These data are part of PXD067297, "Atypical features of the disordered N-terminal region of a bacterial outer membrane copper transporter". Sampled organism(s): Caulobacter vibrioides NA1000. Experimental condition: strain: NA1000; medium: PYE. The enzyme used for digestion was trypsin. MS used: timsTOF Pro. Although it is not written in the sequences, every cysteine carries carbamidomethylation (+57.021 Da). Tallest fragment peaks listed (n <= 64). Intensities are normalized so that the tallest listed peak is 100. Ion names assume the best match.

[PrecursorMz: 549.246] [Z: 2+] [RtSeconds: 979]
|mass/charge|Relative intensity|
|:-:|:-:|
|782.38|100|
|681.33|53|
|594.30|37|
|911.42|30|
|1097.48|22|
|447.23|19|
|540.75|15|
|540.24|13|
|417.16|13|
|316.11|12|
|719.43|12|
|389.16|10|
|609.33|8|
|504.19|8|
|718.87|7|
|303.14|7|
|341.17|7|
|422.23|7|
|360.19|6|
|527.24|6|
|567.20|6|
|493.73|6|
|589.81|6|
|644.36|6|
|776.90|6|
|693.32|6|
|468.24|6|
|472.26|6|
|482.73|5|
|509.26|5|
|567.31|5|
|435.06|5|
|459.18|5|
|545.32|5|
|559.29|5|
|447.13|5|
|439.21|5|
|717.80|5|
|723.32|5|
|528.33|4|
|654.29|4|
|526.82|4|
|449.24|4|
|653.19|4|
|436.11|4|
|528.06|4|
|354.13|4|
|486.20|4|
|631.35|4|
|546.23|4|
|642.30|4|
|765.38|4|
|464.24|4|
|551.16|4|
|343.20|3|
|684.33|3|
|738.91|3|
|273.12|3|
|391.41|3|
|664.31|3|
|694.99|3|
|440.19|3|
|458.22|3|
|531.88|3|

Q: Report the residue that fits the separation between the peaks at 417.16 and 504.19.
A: For a gap of 87.03, the match is serine (S), with residue mass 87.03.

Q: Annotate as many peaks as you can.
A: y3 360.19, y4 447.23, y5 594.30, y6 681.33, y6 2+ 341.17, y7 782.38, y8 911.42, b3 316.11, b4 417.16, b5 504.19, y9-H2O 2+ 482.73, a4 389.16, prec-H2O 2+ 540.24, prec 1097.48, int(SGQ) 273.12

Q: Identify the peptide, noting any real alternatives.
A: N(deam)AETSFSGQR
ID confidence: 98%